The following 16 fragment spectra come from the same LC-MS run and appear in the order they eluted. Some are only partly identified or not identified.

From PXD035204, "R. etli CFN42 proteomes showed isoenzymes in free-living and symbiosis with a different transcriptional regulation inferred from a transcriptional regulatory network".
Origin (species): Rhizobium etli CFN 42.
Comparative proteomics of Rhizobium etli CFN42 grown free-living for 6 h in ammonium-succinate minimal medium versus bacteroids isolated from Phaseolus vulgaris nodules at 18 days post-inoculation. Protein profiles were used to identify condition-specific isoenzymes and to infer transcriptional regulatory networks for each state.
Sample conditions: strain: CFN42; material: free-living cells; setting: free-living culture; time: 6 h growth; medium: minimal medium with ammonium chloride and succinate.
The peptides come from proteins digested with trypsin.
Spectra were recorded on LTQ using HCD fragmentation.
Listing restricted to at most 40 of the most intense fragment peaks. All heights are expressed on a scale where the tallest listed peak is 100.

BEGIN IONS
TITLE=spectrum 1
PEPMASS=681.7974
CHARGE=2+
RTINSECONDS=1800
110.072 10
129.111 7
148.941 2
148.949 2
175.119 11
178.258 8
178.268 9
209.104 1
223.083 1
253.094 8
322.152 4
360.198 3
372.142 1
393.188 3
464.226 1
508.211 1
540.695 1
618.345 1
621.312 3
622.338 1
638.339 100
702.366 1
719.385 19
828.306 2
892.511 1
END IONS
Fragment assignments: -
Rank 1: unassigned
Observed mass: 1361.580 Da

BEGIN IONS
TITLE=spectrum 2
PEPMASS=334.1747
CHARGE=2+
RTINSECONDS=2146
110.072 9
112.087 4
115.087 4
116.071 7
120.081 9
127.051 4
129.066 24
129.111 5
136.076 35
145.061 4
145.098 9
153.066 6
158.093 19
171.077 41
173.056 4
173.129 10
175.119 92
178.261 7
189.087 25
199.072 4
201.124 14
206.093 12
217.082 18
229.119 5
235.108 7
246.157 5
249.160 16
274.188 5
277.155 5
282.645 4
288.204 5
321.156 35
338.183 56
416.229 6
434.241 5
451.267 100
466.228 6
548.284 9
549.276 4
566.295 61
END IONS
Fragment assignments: -
Rank 1: no reliable match
Observed mass: 666.335 Da

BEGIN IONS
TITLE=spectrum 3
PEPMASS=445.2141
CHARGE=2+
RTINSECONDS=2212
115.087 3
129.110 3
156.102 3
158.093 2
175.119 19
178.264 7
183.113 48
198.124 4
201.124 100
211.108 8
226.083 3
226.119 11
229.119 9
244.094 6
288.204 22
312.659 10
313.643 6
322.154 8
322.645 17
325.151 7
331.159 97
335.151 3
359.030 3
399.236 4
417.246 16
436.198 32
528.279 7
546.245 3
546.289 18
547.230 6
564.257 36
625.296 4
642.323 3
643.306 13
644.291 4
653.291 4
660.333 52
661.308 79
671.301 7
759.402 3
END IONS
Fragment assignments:
- 175.12: y1
- 335.15: y2
- 436.20: y3
- 564.26: y4
- 661.31: y5
- 331.16: y5^2
- 229.12: b2
- 158.09: y1-NH3
- 546.25: y4-H2O
- 547.23: y4-NH3
- 643.31: y5-H2O
- 322.15: y5-H2O^2
- 322.65: y5-NH3^2
- 211.11: b2-H2O
- 201.12: a2
- 198.12: internal-PQ-CO
- 226.12: internal-PQ
Rank 1: DLPQTC(cam)R [0.90]
Elemental formula: C35H60N12O13S | Explained intensity: 65% | Protein's organism: Rhizobium etli | Observed mass: 888.414 Da
Likely interfering peptide: EVNEELR (2+), giving y2 288.20, y3 417.25, y4 546.29, y5 660.33, y6 759.40

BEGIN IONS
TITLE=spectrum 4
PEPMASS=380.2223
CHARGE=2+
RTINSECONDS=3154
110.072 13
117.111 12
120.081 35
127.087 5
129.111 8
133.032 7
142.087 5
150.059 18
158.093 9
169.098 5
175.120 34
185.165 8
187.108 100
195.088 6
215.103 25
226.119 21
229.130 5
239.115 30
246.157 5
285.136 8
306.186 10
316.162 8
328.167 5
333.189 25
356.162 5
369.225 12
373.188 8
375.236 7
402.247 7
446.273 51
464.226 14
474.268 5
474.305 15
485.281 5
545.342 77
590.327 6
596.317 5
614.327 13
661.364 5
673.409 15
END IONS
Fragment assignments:
- 175.12: y1
- 246.16: y2
- 333.19: y3
- 446.27: y4
- 545.34: y5
- 215.10: b2
- 158.09: y1-NH3
- 229.13: y2-NH3
- 316.16: y3-NH3
- 187.11: a2
Rank 1: DVVLSAR [0.90]
Elemental formula: C32H58N10O11 | Explained intensity: 52% | Protein's organism: Rhizobium etli | Observed mass: 758.430 Da

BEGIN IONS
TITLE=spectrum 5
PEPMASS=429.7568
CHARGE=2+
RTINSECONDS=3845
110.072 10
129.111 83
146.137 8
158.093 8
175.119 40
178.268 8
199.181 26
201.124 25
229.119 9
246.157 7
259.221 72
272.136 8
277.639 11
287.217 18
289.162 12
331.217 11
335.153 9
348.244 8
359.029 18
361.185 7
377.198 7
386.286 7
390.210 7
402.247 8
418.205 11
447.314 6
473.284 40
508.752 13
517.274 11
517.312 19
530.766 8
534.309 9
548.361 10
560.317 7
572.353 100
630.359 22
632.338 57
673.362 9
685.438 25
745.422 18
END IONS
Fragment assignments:
- 175.12: y1
- 517.31: y4
- 632.34: y5
- 745.42: y6
- 158.09: y1-NH3
- 199.18: a2
Rank 1: ILDTLQR [0.75]; else LLDTIQR [0.15]; else anything else [0.10]
Observed mass: 857.499 Da

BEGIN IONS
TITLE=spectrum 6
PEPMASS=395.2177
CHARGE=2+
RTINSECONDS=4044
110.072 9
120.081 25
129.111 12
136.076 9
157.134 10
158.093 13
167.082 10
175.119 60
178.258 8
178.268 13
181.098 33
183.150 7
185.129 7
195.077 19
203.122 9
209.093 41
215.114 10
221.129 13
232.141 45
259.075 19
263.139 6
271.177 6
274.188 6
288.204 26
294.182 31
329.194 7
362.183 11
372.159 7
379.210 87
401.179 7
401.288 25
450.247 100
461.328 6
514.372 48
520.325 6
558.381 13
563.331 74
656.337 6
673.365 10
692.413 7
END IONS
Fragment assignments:
- 175.12: y1
- 232.14: y2
- 379.21: y3
- 450.25: y4
- 563.33: y5
- 158.09: y1-NH3
- 215.11: y2-NH3
- 362.18: y3-NH3
- 209.09: b2-H2O
- 157.13: internal-LA-CO
- 185.13: internal-LA
- 120.08: imm(F)
Rank 1: EPLAFGR [0.90]
Elemental formula: C36H56N10O10 | Explained intensity: 56% | Observed mass: 788.421 Da

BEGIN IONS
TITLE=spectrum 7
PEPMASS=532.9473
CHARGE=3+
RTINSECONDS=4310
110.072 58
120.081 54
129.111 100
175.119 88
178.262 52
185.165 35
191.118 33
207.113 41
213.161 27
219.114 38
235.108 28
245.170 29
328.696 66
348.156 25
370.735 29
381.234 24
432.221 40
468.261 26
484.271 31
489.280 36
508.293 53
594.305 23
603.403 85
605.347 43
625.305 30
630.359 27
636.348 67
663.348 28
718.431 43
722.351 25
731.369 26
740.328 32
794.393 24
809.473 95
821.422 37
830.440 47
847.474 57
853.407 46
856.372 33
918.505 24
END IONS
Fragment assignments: -
Rank 1: unidentified
Observed mass: 1595.820 Da

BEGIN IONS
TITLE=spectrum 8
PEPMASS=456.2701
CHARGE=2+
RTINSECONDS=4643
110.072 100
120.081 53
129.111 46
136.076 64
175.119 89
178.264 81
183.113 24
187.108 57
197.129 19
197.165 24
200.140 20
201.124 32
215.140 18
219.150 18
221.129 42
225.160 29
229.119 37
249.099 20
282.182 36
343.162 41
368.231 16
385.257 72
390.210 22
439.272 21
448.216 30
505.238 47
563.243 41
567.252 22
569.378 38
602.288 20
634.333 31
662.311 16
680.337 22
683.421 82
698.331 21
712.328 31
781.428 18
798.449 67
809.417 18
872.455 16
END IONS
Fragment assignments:
- 175.12: y1
- 385.26: y3
- 569.38: y5
- 683.42: y6
- 798.45: y7
- 229.12: b2
- 343.16: b3
- 368.23: y3-NH3
- 439.27: y4-NH3
- 781.43: y7-NH3
- 201.12: a2
- 282.18: internal-LAP
Rank 1: LDNLAPIR [0.90]
Elemental formula: C40H70N12O12 | Explained intensity: 36% | Protein's organism: Rhizobium etli | Observed mass: 910.526 Da

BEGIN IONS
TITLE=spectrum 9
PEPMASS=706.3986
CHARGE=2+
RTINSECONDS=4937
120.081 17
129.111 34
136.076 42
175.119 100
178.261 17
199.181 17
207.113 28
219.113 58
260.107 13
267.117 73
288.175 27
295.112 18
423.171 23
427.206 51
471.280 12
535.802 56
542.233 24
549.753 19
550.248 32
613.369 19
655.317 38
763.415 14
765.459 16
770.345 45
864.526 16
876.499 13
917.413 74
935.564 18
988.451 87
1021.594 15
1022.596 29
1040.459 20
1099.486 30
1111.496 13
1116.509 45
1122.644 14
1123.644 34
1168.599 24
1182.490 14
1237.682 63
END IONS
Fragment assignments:
- 175.12: y1
- 613.37: y5
- 471.28: y8^2
- 535.80: y9^2
- 1122.64: b10
- 1237.68: b11
- 1168.60: y10-NH3
- 199.18: a2
Rank 1: ILDETARPIIDR [0.85]; else anything else [0.15]
Elemental formula: C61H106N18O20 | Explained intensity: 24% | Protein's organism: Rhizobium etli | Observed mass: 1410.783 Da
Likely interfering peptide: YMQAFDIDHDR (2+), giving b2 295.11, b3 423.17, y3 427.21, y4 542.23, y5 655.32, y6 770.35, y7 917.41, y8 988.45, y9 1116.51

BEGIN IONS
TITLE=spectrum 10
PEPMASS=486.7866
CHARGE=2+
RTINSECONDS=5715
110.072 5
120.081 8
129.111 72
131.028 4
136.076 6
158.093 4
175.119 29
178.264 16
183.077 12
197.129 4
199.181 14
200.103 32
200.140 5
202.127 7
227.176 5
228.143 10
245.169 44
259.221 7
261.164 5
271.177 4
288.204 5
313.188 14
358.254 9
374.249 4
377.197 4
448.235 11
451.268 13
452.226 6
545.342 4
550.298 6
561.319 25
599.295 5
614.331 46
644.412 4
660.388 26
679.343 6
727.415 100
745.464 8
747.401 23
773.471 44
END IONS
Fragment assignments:
- 175.12: y1
- 377.20: y3
- 448.24: y4
- 561.32: y5
- 660.39: y6
- 773.47: y7
- 451.27: y8^2
- 200.10: b2
- 313.19: b3
- 158.09: y1-NH3
- 183.08: b2-NH3
Rank 1: AQLVLAAMR [0.99]
Elemental formula: C42H77N13O11S | Explained intensity: 33% | Protein's organism: Rhizobium etli | Observed mass: 971.559 Da

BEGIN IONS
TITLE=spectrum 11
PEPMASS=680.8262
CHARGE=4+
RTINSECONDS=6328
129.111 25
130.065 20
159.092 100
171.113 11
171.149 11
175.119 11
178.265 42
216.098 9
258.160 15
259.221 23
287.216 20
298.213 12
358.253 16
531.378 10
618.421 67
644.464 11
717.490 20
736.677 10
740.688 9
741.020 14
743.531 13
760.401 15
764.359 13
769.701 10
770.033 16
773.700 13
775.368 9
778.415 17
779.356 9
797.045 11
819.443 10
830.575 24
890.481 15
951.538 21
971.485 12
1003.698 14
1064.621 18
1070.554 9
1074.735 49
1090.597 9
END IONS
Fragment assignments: -
Rank 1: unknown
Observed mass: 2719.276 Da

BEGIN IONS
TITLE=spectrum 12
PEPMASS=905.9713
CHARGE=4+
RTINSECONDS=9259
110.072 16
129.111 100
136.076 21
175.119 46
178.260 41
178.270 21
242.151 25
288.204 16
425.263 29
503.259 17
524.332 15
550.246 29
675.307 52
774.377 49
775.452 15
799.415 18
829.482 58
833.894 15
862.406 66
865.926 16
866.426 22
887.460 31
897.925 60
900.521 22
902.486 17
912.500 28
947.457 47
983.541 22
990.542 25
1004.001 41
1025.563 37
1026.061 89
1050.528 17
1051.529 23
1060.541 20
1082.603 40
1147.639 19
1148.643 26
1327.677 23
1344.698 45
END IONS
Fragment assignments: -
Rank 1: unknown
Observed mass: 3619.856 Da

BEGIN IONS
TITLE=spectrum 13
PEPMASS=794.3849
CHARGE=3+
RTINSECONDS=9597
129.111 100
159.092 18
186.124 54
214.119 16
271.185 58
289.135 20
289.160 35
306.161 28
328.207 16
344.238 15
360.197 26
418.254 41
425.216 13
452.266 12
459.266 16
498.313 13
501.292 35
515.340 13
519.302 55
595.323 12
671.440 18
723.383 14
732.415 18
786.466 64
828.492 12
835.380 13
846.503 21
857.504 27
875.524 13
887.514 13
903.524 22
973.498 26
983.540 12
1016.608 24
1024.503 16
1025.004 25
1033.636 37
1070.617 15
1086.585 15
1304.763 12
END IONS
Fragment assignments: -
Rank 1: not identified
Observed mass: 2380.133 Da

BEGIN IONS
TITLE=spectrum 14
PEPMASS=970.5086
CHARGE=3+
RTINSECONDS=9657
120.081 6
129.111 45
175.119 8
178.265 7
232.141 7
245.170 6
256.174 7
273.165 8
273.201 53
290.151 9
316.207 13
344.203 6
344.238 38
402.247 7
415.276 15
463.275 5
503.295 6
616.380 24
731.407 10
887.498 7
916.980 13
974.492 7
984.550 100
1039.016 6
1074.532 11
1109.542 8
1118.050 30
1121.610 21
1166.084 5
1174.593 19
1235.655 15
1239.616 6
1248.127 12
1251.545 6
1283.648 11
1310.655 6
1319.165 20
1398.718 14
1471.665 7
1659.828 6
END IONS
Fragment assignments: -
Rank 1: none found
Observed mass: 2908.504 Da

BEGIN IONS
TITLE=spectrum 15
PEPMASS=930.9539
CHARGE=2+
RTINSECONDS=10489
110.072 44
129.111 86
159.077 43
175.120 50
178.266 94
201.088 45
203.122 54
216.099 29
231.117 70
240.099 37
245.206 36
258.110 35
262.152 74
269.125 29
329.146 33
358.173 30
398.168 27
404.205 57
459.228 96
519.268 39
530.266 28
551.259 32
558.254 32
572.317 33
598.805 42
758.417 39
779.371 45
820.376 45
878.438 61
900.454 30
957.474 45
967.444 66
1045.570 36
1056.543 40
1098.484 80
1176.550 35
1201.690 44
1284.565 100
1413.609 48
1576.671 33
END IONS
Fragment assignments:
- 231.12: b2
- 459.23: b4
- 572.32: b5
- 900.45: b9
- 957.47: b10
- 1056.54: b11
- 358.17: y4-H2O
- 558.25: y6-H2O
- 203.12: a2
- 240.10: internal-AGE-H2O
- 258.11: internal-AGE
- 329.15: internal-AEQ
Rank 1: MVLDIAGEAGVSAAAEQSAA [0.90]
Elemental formula: C77H129N21O30S | Explained intensity: 28% | Protein's organism: Rhizobium etli | Observed mass: 1859.893 Da

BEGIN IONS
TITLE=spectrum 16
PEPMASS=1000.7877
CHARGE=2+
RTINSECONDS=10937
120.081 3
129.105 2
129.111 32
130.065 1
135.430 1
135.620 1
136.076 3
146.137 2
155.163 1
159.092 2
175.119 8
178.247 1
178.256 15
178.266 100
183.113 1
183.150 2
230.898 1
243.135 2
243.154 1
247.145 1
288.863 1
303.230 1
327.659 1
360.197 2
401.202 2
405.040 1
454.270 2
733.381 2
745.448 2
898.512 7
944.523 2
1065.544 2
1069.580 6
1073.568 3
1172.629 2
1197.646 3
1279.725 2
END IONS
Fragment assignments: -
Rank 1: none found
Observed mass: 1999.561 Da